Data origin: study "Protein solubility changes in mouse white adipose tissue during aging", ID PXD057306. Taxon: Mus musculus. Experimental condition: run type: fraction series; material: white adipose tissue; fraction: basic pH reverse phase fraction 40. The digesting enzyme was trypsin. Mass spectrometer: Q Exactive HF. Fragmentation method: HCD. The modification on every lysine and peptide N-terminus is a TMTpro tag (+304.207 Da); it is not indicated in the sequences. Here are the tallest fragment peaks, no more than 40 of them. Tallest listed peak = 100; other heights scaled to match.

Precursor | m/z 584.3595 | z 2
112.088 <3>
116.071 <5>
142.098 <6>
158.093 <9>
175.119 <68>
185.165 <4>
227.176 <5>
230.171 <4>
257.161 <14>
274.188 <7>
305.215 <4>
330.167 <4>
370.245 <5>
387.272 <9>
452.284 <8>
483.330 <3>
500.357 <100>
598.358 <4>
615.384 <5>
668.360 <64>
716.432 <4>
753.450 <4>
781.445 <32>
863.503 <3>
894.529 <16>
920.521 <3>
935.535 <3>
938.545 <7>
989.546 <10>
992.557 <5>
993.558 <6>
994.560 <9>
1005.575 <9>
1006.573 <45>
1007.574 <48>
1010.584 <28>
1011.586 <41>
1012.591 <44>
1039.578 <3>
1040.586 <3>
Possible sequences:
  FTDILVR [very strong, 99%]
Formula: C48[13C]7H91N11[15N]2O14; Monoisotopic mass: 1166.6984 Da; Precursor error: +5.2 ppm; Share of listed intensity explained: 56%; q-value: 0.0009; From protein: ATP-dependent RNA helicase DHX15 (Dhx15, O35286); Observed mass: 1166.704 Da
Identified fragments:
112.088: imm(R-17)
158.093: y1-17
175.119: y1
227.176: internal IL
257.161: y2-17
274.188: y2
305.215: intact tag
330.167: internal TDI
370.245: y3-17
387.272: y3
452.284: b1
483.330: y4-17
500.357: y4
598.358: y5-17
615.384: y5
668.360: b3
716.432: y6
753.450: a4
781.445: b4
894.529: b5